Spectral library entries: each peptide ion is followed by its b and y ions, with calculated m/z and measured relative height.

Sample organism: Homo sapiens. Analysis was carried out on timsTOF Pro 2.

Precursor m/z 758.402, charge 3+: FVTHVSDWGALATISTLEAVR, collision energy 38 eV
m/z 345.224 (I=221) = y3+
m/z 474.267 (I=295) = y4+
m/z 485.251 (I=103) = b4+
m/z 515.243 (I=514) = b9++
m/z 550.762 (I=175) = b10++
m/z 584.319 (I=159) = b5+
m/z 587.346 (I=164) = y11++
m/z 587.351 (I=144) = y5+
m/z 607.304 (I=249) = b11++
m/z 642.822 (I=221) = b12++
m/z 671.351 (I=108) = b6+
m/z 688.399 (I=247) = y6+
m/z 693.346 (I=164) = b13++
m/z 775.431 (I=999) = y7+
m/z 786.378 (I=105) = b7+
m/z 888.515 (I=177) = y8+
m/z 972.457 (I=141) = b8+
m/z 989.563 (I=434) = y9+
m/z 1014.031 (I=90) = y19++
m/z 1029.479 (I=208) = b9+
m/z 1060.600 (I=200) = y10+
m/z 1100.516 (I=267) = b10+
m/z 1173.684 (I=144) = y11+
m/z 1213.600 (I=90) = b11+
m/z 1284.637 (I=128) = b12+
m/z 1385.685 (I=82) = b13+

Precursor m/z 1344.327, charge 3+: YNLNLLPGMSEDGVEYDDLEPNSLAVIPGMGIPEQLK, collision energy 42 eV
m/z 591.831 (I=624) = y11++
m/z 614.351 (I=999) = y5+
m/z 618.325 (I=237) = b5+
m/z 731.409 (I=250) = b6+
m/z 828.461 (I=408) = b7+
m/z 882.490 (I=703) = y17++
m/z 885.483 (I=85) = b8+
m/z 1003.553 (I=730) = y19++
m/z 1016.523 (I=59) = b9+
m/z 1069.571 (I=408) = y10+
m/z 1182.655 (I=519) = y11+
m/z 1281.724 (I=440) = y12+

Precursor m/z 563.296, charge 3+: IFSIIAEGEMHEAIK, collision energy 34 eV
m/z 331.234 (I=763) = y3+
m/z 348.192 (I=655) = b3+
m/z 557.763 (I=784) = y10++
m/z 597.336 (I=827) = y5+
m/z 614.306 (I=999) = y11++
m/z 679.326 (I=881) = b12++
m/z 728.376 (I=752) = y6+
m/z 857.419 (I=97) = y7+
m/z 914.440 (I=462) = y8+
m/z 1043.483 (I=354) = y9+
m/z 1114.520 (I=763) = y10+
m/z 1227.604 (I=483) = y11+
m/z 1228.603 (I=97) = b11+
m/z 1340.688 (I=408) = y12+

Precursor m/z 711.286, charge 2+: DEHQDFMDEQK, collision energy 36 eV
m/z 275.171 (I=659) = y2+
m/z 382.136 (I=527) = b3+
m/z 404.214 (I=999) = y3+
m/z 510.194 (I=340) = b4+
m/z 519.241 (I=860) = y4+
m/z 625.221 (I=402) = b5+
m/z 650.281 (I=222) = y5+
m/z 797.350 (I=381) = y6+
m/z 903.330 (I=437) = b7+
m/z 912.377 (I=187) = y7+
m/z 1018.357 (I=389) = b8+
m/z 1040.435 (I=62) = y8+
m/z 1147.400 (I=312) = b9+
m/z 1177.494 (I=236) = y9+
m/z 1275.458 (I=312) = b10+